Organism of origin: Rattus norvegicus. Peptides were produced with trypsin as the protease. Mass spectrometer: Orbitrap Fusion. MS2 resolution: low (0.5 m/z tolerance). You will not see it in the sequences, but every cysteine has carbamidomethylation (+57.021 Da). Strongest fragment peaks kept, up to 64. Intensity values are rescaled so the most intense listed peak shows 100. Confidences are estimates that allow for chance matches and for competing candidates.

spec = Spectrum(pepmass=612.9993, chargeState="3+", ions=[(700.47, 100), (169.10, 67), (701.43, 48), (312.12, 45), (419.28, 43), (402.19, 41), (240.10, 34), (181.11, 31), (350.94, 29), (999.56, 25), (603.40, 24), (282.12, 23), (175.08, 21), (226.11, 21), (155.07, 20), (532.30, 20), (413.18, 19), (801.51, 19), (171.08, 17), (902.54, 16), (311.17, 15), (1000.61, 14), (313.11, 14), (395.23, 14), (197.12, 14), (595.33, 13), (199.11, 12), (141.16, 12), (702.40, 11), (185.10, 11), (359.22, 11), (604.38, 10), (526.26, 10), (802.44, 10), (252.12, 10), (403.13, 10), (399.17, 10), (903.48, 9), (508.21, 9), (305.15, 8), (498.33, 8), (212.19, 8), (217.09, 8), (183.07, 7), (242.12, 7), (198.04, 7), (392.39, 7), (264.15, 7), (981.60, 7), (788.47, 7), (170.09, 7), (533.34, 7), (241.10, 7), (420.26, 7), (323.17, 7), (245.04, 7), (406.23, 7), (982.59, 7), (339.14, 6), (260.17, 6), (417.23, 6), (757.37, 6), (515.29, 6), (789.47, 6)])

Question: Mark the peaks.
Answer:
175.08	y1+
419.28	y3+
532.30	y4+
603.40	y5+
700.47	y6+
350.94	y6++
801.51	y7+
902.54	y8+
999.56	y9+
197.12	b2+
312.12	b3+
413.18	b4+
526.26	b5+
305.15	y2-NH3+
402.19	y3-NH3+
515.29	y4-NH3+
981.60	y9-H2O+
395.23	b4-H2O+
508.21	b5-H2O+
595.33	b6-H2O+
169.10	a2+
498.33	a5+
403.13	y3-NH3+ iso1
420.26	y3+ iso1
533.34	y4+ iso1
604.38	y5+ iso1
701.43	y6+ iso1
802.44	y7+ iso1
903.48	y8+ iso1
1000.61	y9+ iso1

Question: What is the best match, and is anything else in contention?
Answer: PVDTLSPGAPTTPALPFR - 0.99

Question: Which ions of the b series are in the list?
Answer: b2, b3, b4 and b5.

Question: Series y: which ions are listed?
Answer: y1, y3, y4, y5, y6, y7, y8 and y9.

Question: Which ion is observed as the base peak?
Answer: m/z 700.47 is labelled y6+, which refers to the last 6 residues (PALPFR), charge 1+.